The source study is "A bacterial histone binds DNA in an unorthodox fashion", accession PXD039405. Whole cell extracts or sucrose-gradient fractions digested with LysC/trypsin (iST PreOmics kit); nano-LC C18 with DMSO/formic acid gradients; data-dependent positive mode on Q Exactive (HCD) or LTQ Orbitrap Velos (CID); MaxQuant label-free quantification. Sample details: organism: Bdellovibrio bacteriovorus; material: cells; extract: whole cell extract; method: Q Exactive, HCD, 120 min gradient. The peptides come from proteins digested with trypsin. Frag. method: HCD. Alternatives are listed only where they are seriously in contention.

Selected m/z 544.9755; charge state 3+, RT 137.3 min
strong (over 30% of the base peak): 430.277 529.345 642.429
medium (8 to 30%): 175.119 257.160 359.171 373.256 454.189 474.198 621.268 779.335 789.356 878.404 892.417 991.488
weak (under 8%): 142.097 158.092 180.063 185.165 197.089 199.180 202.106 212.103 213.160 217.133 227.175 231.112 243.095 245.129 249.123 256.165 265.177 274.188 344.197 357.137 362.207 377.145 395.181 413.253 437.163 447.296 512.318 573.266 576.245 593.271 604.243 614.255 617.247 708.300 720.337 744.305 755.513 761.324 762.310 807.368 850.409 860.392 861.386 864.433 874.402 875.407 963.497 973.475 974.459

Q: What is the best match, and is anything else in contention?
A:
  VPFNDFSALIVGVVR [0.99]

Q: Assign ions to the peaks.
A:
mz,ion
175.119,y1
274.188,y2
373.256,y3
430.277,y4
529.345,y5
265.177,y5++
642.429,y6
755.513,y7
344.197,b3
573.266,b5
720.337,b6
807.368,b7
878.404,b8
991.488,b9
158.092,y1-NH3
257.160,y2-NH3
413.253,y4-NH3
512.318,y5-NH3
789.356,b7-H2O
860.392,b8-H2O
861.386,b8-NH3
973.475,b9-H2O
974.459,b9-NH3
850.409,a8
963.497,a9
185.165,internal-IV-CO
199.180,internal-LI-CO
213.160,internal-IV
217.133,internal-PF-CO
227.175,internal-LI
245.129,internal-PF
256.165,internal-VGV
359.171,internal-PFN
377.145,internal-FND
474.198,internal-PFND
621.268,internal-PFNDF
708.300,internal-PFNDFS

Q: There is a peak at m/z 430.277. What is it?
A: The peak at m/z 430.277 belongs to y4, i.e. the last 4 residues (GVVR), charge 1+.

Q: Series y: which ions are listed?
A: y1, y2, y3, y4, y5, y6 and y7.